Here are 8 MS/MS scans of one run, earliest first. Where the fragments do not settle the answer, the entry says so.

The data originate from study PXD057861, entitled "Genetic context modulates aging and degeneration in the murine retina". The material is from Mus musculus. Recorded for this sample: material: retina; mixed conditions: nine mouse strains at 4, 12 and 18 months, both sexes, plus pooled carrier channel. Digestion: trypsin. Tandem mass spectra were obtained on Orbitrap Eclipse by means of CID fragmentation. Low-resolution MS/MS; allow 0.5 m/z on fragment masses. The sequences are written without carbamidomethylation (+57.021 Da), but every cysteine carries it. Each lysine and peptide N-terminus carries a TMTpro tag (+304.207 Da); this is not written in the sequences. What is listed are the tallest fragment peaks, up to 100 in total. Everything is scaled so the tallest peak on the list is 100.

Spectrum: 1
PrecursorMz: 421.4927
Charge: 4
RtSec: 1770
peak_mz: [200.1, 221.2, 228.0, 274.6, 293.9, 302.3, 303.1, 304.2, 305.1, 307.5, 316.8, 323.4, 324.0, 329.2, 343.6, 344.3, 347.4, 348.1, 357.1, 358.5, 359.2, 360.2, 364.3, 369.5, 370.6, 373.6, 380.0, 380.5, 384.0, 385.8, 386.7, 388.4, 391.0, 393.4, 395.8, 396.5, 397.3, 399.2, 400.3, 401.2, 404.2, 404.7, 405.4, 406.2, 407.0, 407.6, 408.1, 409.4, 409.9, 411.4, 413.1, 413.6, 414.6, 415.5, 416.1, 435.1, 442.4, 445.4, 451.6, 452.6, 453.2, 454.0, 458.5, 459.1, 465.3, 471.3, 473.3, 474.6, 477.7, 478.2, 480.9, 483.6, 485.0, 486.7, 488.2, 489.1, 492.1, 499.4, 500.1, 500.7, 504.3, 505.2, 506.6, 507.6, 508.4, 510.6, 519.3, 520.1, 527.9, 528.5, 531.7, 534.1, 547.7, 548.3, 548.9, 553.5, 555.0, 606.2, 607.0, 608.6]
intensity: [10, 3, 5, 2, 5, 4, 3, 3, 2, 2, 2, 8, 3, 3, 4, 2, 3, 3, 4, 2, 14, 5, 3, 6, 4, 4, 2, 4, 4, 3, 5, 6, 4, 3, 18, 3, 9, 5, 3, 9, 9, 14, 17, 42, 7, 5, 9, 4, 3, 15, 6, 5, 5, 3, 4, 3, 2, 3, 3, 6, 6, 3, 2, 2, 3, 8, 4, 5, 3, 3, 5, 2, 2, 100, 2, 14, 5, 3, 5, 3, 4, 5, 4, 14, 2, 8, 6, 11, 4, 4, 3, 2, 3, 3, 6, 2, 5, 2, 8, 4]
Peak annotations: -
Proposed sequence: no peptide assigned

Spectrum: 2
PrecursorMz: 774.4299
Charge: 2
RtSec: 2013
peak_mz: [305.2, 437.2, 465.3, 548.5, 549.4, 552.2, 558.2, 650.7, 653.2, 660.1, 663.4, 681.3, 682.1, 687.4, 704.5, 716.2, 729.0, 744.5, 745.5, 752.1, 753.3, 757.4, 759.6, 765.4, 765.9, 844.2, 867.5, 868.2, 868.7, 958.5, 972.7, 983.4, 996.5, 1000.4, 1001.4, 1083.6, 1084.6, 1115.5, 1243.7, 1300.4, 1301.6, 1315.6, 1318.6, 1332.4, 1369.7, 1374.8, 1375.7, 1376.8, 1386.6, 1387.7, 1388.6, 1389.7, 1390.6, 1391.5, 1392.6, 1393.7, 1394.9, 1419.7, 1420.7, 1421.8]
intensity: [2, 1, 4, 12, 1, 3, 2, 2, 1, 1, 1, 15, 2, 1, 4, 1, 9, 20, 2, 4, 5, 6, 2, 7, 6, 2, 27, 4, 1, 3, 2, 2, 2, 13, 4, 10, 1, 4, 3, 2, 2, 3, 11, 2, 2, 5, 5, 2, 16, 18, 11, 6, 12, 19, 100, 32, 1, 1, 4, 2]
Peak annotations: -
Proposed sequence: unidentified

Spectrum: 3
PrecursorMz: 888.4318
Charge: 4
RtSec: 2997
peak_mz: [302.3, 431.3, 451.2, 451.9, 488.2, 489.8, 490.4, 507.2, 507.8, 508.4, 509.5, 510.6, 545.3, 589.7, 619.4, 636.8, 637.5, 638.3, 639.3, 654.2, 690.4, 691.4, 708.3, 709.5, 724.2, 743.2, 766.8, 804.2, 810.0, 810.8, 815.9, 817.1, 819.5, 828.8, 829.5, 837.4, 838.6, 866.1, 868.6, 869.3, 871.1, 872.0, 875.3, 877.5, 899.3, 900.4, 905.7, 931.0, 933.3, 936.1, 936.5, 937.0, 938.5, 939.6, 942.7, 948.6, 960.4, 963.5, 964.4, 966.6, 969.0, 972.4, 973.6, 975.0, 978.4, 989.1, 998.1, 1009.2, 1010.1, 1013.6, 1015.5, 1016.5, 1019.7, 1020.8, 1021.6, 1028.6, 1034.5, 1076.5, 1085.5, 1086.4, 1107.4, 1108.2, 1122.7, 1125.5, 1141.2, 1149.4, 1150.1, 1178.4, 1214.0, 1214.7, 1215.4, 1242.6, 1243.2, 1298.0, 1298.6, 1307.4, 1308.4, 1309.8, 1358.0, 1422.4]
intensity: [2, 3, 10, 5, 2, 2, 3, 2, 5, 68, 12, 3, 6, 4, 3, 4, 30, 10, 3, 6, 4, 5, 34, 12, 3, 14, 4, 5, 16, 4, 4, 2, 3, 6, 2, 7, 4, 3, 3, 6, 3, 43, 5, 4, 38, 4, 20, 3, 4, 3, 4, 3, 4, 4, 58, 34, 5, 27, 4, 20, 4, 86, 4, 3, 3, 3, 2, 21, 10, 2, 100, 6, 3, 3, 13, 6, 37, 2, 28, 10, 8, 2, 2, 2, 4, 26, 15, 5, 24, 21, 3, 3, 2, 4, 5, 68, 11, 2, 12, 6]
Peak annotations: y1 (451.2), y2 (508.4), y3 (637.5), y4 (708.3), y5 (837.4), y6 (938.5), y15 2+ (1122.7), b5 (877.5), b6 (978.4), b7 (1107.4), b11 2+ (899.3), b12 2+ (963.5), b15 2+ (1149.4), b17 2+ (1242.6), b19 2+ (1358.0), y3-H2O (619.4), y4-H2O (690.4), y5-H2O (819.5), b18 2+ or b9 (1307.4), y2 M+1 (509.5), y3 M+1 (638.3), y4 M+1 (709.5), y5 M+1 (838.6)
Proposed sequence: EQEGETEAEGKEDEQEGETEAEGK
Assignment confidence: secure
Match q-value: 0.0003
Source protein: Sodium/potassium/calcium exchanger 1 (Slc24a1, Q91WD8)
Residues the ladder does not order: E1-E5, A8-E9, G10-K11, D13-Q15, E16-G17

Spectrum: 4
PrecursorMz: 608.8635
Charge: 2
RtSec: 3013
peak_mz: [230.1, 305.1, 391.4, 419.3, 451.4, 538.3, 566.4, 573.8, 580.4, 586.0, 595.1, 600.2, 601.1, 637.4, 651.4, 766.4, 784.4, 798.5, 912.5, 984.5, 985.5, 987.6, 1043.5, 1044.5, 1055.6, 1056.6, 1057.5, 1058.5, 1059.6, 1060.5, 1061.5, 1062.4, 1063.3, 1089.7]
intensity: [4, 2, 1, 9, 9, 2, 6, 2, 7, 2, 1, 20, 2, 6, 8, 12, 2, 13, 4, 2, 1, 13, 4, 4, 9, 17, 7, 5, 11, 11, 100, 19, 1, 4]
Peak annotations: -
Proposed sequence: unassigned

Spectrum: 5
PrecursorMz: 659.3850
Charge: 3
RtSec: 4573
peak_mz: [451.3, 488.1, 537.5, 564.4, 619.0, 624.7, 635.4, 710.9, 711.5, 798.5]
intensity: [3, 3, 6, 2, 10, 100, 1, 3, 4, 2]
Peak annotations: -
Proposed sequence: unassigned

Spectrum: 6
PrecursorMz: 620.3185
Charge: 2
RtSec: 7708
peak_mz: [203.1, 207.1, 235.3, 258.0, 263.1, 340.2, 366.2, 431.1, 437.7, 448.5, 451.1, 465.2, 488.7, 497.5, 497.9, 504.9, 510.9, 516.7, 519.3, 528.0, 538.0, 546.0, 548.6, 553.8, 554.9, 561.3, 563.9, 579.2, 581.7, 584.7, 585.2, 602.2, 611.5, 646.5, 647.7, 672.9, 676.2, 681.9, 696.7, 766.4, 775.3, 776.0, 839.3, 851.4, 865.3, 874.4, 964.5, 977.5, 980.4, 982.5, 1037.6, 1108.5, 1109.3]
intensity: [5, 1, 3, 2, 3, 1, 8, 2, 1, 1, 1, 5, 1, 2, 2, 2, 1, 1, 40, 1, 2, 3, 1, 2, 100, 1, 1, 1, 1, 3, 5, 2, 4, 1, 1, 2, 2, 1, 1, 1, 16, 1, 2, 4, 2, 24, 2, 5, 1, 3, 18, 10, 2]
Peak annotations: -
Proposed sequence: none found

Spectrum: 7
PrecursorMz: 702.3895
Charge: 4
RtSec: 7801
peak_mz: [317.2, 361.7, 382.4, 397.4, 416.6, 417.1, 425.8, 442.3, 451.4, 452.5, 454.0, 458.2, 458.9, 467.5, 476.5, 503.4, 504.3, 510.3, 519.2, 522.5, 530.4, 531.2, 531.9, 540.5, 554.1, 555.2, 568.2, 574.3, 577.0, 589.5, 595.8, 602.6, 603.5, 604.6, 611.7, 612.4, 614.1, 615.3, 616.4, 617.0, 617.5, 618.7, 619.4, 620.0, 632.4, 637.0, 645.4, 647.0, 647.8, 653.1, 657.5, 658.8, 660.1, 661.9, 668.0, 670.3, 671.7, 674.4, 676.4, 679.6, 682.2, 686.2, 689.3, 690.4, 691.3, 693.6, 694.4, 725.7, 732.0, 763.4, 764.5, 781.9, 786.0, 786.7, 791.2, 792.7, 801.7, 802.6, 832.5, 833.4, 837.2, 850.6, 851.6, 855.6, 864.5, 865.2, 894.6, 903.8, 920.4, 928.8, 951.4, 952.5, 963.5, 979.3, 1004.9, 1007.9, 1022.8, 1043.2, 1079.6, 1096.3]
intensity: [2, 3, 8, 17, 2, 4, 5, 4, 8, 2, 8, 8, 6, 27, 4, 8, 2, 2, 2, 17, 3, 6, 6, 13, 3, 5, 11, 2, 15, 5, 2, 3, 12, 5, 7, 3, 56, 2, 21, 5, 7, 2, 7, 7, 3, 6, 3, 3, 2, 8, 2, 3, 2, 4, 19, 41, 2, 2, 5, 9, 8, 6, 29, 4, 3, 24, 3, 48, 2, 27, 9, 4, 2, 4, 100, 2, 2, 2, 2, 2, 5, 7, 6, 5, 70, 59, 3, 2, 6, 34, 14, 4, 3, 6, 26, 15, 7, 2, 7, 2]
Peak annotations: y1 (451.4), y4 2+ (397.4), y7 2+ (568.2), y8 2+ (603.5), y9 2+ (668.0), y10 2+ (725.7), y11 2+ (791.2), y12 2+ (864.5), y12 3+ (577.0), y13 2+ (928.8), b2 (503.4), b3 (616.4), b4 (763.4), b5 (850.6), b7 (1079.6), b7 2+ (540.5), b9 2+ (679.6), b15 2+ (1007.9), b9-H2O 2+ (670.3), b6 or b14 2+ (951.4), y1 M+1 (452.5), b2 M+1 (504.3), b4 M+1 (764.5)
Proposed sequence: VVLFSTQFMDEADILADRK
Assignment confidence: probable
Also possible: VIVFSTQFMDEADILADRK, outside chance
The evidence is split between these peptides.
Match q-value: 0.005
Residues the ladder does not order: V1-V2, D13-L15, A16-R18

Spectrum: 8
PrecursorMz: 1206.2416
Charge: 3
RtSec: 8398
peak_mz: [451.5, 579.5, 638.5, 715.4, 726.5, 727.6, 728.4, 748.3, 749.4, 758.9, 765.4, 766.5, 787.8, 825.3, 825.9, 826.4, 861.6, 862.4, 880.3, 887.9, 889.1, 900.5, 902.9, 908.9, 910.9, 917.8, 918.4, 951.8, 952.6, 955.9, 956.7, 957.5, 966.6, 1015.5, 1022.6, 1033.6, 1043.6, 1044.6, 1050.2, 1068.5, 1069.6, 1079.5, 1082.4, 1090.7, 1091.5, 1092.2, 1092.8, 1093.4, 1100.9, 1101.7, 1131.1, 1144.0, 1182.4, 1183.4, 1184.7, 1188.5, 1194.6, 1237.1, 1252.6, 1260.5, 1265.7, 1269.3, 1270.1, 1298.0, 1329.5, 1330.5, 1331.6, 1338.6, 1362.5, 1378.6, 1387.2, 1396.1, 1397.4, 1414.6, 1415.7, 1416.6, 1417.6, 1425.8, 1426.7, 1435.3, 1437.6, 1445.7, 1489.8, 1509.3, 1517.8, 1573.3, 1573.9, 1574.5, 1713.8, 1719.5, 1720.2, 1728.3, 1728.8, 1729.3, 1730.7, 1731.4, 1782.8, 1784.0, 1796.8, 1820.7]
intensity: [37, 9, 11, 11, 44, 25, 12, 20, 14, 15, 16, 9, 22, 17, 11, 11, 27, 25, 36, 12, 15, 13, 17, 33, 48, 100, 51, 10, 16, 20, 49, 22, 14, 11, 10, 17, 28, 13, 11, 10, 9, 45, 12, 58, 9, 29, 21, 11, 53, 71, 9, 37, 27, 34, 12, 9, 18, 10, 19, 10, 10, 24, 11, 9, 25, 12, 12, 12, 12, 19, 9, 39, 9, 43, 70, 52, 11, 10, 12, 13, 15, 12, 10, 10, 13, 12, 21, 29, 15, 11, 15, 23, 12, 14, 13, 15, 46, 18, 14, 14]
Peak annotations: -
Proposed sequence: not identified